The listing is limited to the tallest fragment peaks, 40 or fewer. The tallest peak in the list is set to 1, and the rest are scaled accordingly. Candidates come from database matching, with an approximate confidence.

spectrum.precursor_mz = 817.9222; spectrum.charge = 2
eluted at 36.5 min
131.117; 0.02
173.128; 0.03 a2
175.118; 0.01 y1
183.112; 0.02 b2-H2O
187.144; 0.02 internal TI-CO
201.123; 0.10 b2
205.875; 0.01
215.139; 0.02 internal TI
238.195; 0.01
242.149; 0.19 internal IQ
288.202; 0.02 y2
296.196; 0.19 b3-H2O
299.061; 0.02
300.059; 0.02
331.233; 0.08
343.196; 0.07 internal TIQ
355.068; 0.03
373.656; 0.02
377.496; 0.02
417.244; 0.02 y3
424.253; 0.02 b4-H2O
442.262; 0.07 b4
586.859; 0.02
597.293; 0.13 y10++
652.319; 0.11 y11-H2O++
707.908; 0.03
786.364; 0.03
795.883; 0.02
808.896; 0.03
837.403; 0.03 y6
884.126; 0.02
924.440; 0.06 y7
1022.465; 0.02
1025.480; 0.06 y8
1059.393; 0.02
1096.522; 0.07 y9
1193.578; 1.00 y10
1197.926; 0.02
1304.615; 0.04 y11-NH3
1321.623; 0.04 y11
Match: VTIQPATSEQYELR
Probability: 0.99
Chemical formula: C71H115N19O25
Calculated mass: 1633.8312 Da
Precursor error: -0.8 ppm
Matched intensity: 84%
Cleavages seen: 10 of 13
Taxon: Homo sapiens
Observed mass: 1633.830 Da
Order not shown by the fragments: V1-T2, E9-Y11

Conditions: The specimen is from Homo sapiens. The method of fragmentation was HCD.